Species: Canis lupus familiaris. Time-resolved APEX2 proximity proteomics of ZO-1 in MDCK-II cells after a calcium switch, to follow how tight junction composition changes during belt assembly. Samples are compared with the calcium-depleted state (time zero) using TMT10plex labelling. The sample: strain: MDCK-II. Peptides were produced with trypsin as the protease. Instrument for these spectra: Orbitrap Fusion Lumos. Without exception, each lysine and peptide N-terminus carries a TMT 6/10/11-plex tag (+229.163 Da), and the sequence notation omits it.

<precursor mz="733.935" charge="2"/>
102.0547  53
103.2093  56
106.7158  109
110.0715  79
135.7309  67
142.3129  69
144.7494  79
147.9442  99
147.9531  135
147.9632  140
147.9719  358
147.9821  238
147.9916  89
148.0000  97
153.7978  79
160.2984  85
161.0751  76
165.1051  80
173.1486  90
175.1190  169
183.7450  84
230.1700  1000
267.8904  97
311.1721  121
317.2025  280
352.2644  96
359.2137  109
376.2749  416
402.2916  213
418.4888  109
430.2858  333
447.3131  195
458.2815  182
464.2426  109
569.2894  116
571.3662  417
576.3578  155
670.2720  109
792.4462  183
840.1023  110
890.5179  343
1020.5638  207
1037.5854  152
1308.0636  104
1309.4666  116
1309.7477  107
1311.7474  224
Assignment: SIFTNVEAK
ID confidence: 99%
Modified residues: only the fixed ones; Elemental formula: C61[13C]8H113N13[15N]2O19; Calculated monoisotopic mass: 1465.8546 Da; Share of listed intensity explained: 44%; Bond coverage: 7 of 8; Protein's organism: Canis lupus; Order not shown by the fragments: T4-N5
Fragment assignments: 102.05: imm(E), 230.17: intact tag, 317.20: b1+, 376.27: y1+, 402.29: a2+, 430.29: b2+, 447.31: y2+, 576.36: y3+, 792.45: b5+, 890.52: y6+, 1020.56: b7+, 1037.59: y7+